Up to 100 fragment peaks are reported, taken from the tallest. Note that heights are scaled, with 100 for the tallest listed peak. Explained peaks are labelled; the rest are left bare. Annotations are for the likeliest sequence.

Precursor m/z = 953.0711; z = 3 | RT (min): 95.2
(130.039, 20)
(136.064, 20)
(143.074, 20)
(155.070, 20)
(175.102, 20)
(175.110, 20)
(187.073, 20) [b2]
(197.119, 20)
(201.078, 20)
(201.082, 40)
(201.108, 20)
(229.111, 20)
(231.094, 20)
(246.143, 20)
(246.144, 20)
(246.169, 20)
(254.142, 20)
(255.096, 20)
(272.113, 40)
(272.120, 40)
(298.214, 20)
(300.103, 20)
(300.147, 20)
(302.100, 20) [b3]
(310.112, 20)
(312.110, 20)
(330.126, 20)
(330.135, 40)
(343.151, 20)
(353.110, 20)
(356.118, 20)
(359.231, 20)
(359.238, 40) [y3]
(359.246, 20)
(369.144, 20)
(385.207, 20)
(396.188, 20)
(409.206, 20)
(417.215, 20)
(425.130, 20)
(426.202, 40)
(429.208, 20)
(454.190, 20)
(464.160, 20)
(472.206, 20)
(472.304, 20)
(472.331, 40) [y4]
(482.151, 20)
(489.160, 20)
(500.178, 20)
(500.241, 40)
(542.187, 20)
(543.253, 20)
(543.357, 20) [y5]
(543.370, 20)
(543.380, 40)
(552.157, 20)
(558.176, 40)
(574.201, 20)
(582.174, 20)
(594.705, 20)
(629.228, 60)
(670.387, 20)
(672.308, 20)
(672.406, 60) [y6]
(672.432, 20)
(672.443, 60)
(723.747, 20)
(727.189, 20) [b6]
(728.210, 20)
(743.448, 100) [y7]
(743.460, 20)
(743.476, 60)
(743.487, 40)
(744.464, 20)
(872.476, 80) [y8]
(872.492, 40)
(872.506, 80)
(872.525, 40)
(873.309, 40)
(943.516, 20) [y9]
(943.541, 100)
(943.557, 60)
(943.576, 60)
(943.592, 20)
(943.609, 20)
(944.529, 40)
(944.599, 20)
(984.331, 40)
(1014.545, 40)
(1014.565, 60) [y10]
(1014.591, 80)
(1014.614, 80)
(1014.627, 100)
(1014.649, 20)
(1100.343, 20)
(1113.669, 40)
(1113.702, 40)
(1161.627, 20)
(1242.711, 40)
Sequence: GEDS(+79.97)EEDEEDAEEAEVAAEAEALLAR
Confidence: fairly confident
Formula: C111H174N29O57P
Calculated mass: 2856.1346 Da
Mass error: +19.9 ppm
Cleavages seen: 11 of 25
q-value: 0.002
Protein match: Uncharacterized protein (CHLRE_06g255950v5, A0A2K3DMD4)
Position in protein: 251-276
Species: Chlamydomonas reinhardtii
Measured neutral mass: 2856.191 Da

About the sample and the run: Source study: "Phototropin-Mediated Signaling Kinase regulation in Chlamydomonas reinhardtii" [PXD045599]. Sample organism: Chlamydomonas reinhardtii. enzyme=trypsin. Source instrument: TripleTOF 5600.